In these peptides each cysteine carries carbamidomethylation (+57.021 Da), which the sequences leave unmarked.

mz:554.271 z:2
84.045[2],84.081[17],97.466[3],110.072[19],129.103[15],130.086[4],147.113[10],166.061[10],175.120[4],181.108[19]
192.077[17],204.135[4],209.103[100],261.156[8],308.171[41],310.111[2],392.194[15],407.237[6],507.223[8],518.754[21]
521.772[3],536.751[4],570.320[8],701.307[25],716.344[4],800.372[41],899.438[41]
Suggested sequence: AHVVGHDMGGK
Confidence in the match: 0.99
PTMs: none
Calculated mass: 1106.5291 Da
Share of listed intensity explained: 88%
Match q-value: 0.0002
Protein match: Alpha/beta hydrolase (F7D13_06630, A0ABX6EG19)
Neutral mass: 1106.527 Da
Fragment ions:
m/z 84.081: imm K-NH3
m/z 110.072: imm H
m/z 129.103: y1-H2O
m/z 130.086: y1-NH3
m/z 147.113: y1
m/z 181.108: a2
m/z 204.135: y2
m/z 209.103: b2
m/z 261.156: y3
m/z 308.171: b3
m/z 392.194: y4
m/z 407.237: b4
m/z 507.223: y5
m/z 518.754: y10++
m/z 701.307: y7
m/z 716.344: b7
m/z 800.372: y8
m/z 899.438: y9

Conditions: This sample is of Methylocystis hydrogenophila origin. The study tests whether the type IIa methanotroph Methylocystis sp. strain SC2 can use hydrogen together with methane to raise biomass and protein yield. Cultures were grown at different CH4/O2 ratios with or without added H2, and their proteomes were compared by label-free proteomics. The digesting enzyme was trypsin. The data come from Q Exactive.